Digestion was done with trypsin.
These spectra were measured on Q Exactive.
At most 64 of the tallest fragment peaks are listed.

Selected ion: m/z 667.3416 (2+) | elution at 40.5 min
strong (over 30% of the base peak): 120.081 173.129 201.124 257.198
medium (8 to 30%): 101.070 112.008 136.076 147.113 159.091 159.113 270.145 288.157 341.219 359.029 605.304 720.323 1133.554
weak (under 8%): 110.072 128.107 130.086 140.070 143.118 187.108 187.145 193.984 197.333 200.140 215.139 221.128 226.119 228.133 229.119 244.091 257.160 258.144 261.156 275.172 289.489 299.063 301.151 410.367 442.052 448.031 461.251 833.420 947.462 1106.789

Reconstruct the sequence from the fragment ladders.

The precursor ion at m/z 667.3416 carries charge 2+, so its neutral mass is 1332.669 Da.

Reading from the C-terminal end, the y series starts at water plus a proton (19.018):
y1 147.113: +128.095 = K
y2 275.172: +128.059 = Q
y3 461.251: +186.079 = W
y5 605.304: +144.053 = a gap, perhaps G + S
y6 720.323: +115.019 = D
y7 833.420: +113.097 = L/I
y8 947.462: +114.042 = N
y ion 1133.554: +186.092 = a gap, perhaps W, or S + V
From the final y ion to the whole peptide (MH+): 200.12 = a gap, perhaps L/I + S, or T + V

Here is the b series, read from the N-terminus and starting from a proton (1.007):
b2 201.124: +200.117 = a gap, perhaps L/I + S, or T + V
b3 288.157: +87.033 = S

Joining the ladders at b 288.157 and y 947.462: 99.06 = V

Partial sequence: [200.117]SVNLD[144.053]WQK. Each L may be isoleucine.

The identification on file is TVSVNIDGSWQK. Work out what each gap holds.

The gap of 200.117 is TV, calculated 200.116.
The gap of 144.053 is GS, calculated 144.053.
Total: 1332.667 Da calculated, 1332.669 Da from the precursor.

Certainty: 99%
Peak assignments: {"147.113": "y1", "275.172": "y2", "461.251": "y3", "605.304": "y5", "720.323": "y6", "833.420": "y7", "947.462": "y8", "1133.554": "y10", "201.124": "b2", "288.157": "b3", "130.086": "y1-NH3", "257.160": "y2-H2O", "258.144": "y2-NH3", "270.145": "b3-H2O", "173.129": "a2", "159.113": "int VS-CO", "187.108": "int VS", "200.140": "int NI-CO", "228.133": "int NI", "229.119": "int ID", "301.151": "int SVN", "101.070": "imm. Q", "159.091": "imm. W"}